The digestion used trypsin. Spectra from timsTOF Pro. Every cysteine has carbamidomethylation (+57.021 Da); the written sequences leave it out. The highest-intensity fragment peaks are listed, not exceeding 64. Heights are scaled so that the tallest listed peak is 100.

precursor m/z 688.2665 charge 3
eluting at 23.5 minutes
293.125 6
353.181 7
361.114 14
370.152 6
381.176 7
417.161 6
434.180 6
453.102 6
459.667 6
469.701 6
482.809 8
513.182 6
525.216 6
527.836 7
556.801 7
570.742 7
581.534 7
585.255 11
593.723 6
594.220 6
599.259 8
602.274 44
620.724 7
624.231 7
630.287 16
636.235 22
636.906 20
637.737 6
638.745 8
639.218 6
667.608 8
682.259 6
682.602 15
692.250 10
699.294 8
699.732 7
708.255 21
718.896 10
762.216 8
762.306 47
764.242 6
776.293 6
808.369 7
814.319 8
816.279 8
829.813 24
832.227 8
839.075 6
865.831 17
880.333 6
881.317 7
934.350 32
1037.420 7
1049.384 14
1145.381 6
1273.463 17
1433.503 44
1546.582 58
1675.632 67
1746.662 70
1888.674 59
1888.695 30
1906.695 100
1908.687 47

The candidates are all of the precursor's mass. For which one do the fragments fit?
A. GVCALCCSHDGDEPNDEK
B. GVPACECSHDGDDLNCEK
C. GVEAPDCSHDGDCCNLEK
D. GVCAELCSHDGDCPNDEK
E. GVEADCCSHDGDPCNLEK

Option D.

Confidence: secure, 99%
Marked peaks:
1906.695  y16
1746.662  y15
1675.632  y14
1546.582  y13
762.306  y6
602.274  y5
1433.503  y12
934.350  y8
1888.695  y16-H2O
829.813  y14-NH3++
636.235  y16+++
708.255  y12-H2O++
1273.463  y11
630.287  b6
361.114  CAE internal
1049.384  y9
585.255  y5-NH3
682.259  p-H2O+++
594.220  b11++ iso1
593.723  b11++
293.125  y5-NH3++
370.152  b4-H2O